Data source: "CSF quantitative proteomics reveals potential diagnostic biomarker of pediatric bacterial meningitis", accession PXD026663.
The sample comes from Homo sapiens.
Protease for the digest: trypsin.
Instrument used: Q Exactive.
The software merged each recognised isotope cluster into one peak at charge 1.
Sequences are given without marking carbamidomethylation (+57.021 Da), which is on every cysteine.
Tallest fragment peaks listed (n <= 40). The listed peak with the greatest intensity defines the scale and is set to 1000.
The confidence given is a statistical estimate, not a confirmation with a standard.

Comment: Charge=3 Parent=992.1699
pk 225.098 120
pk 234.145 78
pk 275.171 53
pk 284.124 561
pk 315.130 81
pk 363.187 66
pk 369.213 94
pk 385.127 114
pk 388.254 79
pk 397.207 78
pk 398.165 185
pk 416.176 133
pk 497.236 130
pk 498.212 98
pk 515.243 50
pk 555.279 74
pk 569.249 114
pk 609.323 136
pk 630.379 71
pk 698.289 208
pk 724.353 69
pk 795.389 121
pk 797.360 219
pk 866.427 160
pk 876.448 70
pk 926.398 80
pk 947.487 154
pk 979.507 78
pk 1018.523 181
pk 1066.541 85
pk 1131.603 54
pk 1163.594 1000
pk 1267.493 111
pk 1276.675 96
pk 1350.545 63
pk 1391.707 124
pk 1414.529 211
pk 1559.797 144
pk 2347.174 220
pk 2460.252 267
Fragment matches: 275.17 [y2 +QK] | 388.25 [y3 +L] | 630.38 [y5 +LE] | 876.45 [y7 +MD] | 947.49 [y8 +A] | 1018.52 [y9 +A] | 1131.60 [y10 +L] | 2347.17 [y20] | 2460.25 [y21 +L] | 315.13 [b3 +ADQ] | 416.18 [b4 +T] | 515.24 [b5 +V] | 398.17 [b4-H2O] | 497.24 [b5-H2O] | 498.21 [b5-NH3]
Best match: ADQTVLTEDEKKELENLAAMDLELQK
Estimated confidence: highly likely, 90%
PTMs: none
Monoisotopic mass: 2973.4852 Da
Cleavages seen: 11 of 25
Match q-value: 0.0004
Protein match: Secretogranin-1 (CHGB, P05060)
Precursor neutral mass: 2973.488 Da
Residues the ladder does not order: A1-Q3, T7-N16, M20-D21, L22-E23, Q25-K26